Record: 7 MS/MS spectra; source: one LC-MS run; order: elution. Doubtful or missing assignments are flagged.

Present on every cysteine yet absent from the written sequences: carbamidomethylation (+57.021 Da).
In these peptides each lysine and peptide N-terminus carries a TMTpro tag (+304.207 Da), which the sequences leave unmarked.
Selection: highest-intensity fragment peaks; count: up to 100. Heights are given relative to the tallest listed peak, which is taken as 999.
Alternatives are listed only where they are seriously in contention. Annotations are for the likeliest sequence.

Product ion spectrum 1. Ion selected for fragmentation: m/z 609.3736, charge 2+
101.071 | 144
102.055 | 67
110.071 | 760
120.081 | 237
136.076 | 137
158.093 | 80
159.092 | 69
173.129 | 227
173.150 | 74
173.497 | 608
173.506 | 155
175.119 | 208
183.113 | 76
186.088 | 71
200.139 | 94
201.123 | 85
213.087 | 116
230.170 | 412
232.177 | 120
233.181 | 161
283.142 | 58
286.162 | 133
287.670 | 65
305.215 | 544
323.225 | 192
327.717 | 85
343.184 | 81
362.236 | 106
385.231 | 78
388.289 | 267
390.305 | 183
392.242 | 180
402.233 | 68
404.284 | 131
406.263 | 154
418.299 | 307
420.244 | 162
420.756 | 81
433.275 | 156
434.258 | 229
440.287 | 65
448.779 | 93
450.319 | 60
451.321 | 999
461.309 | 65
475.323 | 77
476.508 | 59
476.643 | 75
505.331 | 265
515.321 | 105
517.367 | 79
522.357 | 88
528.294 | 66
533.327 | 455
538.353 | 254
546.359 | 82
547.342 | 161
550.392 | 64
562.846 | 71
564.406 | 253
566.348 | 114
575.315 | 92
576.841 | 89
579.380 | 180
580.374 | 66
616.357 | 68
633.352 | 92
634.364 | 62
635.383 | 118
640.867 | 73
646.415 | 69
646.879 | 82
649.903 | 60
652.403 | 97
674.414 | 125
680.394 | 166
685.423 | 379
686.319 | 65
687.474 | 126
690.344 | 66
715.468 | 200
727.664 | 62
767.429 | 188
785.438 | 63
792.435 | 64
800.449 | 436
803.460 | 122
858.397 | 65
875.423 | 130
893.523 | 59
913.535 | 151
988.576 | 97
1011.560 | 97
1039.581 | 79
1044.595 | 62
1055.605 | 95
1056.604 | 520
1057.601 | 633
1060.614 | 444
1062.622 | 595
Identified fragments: no ion series assigned
Peptide: unassigned

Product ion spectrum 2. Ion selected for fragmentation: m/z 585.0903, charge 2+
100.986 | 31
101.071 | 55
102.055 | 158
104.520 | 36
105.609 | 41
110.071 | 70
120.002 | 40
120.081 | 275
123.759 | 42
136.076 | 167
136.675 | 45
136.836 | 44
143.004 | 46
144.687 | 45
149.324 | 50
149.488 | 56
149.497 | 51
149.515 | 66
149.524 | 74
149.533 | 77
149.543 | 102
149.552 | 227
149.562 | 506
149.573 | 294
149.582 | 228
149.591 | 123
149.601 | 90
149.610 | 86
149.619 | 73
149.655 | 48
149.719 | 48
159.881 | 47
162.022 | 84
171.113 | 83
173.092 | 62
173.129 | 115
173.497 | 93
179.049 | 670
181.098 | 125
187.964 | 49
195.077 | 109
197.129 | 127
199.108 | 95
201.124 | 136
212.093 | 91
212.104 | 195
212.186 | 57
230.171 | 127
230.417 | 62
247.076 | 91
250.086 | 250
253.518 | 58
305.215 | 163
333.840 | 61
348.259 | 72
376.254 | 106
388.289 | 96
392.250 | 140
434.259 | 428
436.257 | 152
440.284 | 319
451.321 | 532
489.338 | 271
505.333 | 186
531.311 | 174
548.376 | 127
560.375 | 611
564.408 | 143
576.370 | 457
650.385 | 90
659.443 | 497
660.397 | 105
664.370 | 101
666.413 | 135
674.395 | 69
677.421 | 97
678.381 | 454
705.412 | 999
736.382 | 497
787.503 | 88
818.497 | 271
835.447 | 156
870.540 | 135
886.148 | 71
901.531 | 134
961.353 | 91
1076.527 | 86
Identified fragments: no ion series assigned
Peptide: unidentified

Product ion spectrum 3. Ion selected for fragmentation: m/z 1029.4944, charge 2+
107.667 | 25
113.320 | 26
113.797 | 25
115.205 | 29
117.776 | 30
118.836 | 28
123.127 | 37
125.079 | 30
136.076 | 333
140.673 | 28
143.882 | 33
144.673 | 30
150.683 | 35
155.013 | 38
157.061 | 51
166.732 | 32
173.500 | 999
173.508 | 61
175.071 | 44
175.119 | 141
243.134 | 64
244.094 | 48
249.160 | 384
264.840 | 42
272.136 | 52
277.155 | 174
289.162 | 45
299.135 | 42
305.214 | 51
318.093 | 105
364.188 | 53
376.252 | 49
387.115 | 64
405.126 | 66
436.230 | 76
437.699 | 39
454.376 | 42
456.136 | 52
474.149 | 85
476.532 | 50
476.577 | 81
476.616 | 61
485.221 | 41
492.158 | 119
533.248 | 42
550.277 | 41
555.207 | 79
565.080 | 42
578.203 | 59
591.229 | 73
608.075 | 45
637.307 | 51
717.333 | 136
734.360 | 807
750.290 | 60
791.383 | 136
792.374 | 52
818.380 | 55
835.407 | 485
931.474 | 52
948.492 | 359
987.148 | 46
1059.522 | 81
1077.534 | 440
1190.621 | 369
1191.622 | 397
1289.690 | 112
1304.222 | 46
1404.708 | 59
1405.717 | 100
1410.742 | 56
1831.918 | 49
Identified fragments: no ion series assigned
Peptide: unassigned

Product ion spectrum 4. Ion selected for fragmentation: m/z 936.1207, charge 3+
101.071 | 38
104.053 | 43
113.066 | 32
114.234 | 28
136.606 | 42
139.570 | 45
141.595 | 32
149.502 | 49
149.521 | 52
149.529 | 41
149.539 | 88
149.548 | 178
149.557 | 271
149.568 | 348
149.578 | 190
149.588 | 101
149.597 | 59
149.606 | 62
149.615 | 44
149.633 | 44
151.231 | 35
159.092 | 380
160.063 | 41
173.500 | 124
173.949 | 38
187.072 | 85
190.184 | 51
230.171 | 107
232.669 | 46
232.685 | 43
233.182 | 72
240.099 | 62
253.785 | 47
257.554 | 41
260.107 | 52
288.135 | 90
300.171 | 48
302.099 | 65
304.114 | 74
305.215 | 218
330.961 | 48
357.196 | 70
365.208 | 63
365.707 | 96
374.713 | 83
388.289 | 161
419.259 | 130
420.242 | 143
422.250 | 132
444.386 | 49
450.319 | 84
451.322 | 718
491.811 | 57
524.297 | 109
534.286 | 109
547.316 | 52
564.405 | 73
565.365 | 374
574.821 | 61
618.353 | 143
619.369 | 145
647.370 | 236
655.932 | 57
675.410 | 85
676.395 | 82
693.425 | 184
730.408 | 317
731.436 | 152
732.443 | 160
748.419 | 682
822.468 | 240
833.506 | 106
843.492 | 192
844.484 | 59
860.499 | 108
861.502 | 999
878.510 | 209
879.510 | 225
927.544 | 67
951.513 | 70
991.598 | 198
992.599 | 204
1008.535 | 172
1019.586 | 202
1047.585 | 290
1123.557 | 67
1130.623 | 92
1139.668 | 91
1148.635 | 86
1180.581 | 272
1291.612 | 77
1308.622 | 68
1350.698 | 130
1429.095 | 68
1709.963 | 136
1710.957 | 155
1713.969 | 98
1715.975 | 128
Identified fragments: no ion series assigned
Peptide: unknown

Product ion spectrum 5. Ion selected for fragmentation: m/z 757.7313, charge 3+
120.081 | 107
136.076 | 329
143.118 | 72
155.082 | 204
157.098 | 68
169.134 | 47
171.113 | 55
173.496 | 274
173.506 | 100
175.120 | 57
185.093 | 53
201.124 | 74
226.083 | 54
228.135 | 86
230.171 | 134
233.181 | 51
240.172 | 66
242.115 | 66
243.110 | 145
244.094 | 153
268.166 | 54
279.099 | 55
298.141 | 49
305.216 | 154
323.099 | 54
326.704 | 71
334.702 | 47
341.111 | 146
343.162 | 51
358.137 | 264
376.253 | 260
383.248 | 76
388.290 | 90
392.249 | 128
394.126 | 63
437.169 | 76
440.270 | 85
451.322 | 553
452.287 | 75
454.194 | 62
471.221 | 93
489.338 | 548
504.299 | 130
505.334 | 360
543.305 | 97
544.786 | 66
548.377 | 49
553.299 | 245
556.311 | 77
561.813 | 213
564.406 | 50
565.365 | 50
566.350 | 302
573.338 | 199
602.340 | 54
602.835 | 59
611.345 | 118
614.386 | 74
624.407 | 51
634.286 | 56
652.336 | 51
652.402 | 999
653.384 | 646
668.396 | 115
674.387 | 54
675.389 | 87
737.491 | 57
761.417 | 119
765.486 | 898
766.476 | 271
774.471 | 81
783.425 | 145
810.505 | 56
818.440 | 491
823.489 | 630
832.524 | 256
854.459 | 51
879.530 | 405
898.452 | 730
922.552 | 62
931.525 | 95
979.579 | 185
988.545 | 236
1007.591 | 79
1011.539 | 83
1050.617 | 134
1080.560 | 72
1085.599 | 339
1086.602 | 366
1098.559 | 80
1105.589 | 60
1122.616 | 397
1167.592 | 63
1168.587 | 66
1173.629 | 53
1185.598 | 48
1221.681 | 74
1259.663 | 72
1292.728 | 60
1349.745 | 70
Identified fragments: no ion series assigned
Peptide: unidentified

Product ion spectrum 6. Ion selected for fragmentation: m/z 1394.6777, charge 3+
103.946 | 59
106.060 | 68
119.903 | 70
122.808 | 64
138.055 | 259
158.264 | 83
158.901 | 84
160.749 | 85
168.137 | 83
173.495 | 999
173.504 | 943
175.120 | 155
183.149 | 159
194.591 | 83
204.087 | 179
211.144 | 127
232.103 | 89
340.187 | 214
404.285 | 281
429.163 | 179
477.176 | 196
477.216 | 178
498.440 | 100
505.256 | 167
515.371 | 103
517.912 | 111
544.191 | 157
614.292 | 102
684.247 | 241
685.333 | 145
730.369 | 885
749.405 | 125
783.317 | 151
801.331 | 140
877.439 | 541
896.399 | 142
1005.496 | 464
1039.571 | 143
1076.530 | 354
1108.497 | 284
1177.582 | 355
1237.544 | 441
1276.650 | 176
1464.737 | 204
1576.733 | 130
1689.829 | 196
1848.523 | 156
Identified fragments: no ion series assigned
Peptide: unassigned

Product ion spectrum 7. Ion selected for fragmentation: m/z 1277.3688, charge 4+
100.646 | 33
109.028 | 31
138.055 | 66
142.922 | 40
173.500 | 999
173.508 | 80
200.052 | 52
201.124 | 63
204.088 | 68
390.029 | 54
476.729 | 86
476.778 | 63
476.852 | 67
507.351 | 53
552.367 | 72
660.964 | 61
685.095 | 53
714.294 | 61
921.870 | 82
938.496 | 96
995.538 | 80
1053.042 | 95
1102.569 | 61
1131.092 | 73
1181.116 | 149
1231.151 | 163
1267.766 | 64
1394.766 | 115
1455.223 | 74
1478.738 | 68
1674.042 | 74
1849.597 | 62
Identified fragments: no ion series assigned
Peptide: unknown

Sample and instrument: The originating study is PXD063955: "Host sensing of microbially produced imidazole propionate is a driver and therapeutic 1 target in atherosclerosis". Derived from Mus musculus. Proteolysis was carried out with trypsin. How were the spectra acquired? On Orbitrap Fusion, using HCD.